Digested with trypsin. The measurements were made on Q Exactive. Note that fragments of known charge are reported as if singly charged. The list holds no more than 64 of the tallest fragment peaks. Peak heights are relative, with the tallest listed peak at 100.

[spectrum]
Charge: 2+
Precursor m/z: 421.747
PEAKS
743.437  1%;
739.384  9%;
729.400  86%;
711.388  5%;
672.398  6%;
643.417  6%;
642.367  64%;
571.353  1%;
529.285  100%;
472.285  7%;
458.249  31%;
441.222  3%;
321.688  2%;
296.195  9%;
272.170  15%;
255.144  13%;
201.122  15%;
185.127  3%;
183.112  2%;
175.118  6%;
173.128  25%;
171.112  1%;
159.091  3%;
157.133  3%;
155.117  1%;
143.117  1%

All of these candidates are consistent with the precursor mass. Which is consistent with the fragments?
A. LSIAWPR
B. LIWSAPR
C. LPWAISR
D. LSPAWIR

A.

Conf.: 99%
Fragment ions: y1 +R 175.118; y2 +P 272.170; y3 +W 458.249; y4 +A 529.285; y5 +I 642.367; y5++ 321.688; y6 +S 729.400; b2 +LS 201.122; y2-NH3 255.144; y3-NH3 441.222; y6-H2O 711.388; b2-H2O 183.112; b3-H2O 296.195; a2 173.128; int(IA-CO) 157.133; int(IA) 185.127; immonium W 159.091